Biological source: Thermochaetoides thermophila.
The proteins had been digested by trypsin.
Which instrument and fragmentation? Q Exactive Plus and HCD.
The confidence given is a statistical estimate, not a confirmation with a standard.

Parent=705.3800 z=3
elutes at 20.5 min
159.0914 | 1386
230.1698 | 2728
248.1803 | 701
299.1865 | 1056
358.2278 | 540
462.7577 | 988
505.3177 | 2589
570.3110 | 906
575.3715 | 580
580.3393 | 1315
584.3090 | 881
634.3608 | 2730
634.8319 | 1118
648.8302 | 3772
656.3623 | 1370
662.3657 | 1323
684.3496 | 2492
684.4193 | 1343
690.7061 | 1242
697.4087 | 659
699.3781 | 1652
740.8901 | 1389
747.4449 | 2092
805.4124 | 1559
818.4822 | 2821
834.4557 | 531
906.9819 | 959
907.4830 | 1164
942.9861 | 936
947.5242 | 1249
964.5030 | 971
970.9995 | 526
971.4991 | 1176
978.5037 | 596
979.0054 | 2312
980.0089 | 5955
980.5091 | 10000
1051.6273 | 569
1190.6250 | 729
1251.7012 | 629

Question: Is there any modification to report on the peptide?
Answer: Yes, it bears a TMT 6/10/11-plex tag on the N-terminus and a TMT 6/10/11-plex tag on K14.

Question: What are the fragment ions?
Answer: 505.3177: y(2) +K[+229.1629]E, 634.3608: y(3) +E, 747.4449: y(4) +L, 818.4822: y(5) +A, 947.5242: y(6) +E, 1190.6250: y(8) +GW, 299.1865: b(4)(2+), 462.7577: b(7)(2+) +PTE, 584.3090: b(9)(2+) +GW, 648.8302: b(10)(2+) +E, 684.3496: b(11)(2+) +A, 740.8901: b(12)(2+) +L, 805.4124: b(13)(2+) +E, 580.3393: b(4)-NH3, 907.4830: b(7)-NH3, 964.5030: b(8)-NH3, 699.3781: parent-H2O(3+), 159.0914: immonium W, 230.1698: cleaved tag

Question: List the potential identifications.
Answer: [+229.1629]-GGPRPTEGWEALEK[+229.1629]E
Estimated probability: 0.99

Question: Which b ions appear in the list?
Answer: b4, b7, b9, b10, b11, b12 and b13.

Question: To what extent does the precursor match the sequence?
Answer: By calculation the m/z is 705.3809, which means an error of -1.3 ppm.

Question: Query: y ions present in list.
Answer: y2, y3, y4, y5, y6 and y8.

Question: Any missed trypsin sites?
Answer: 1, namely after K14.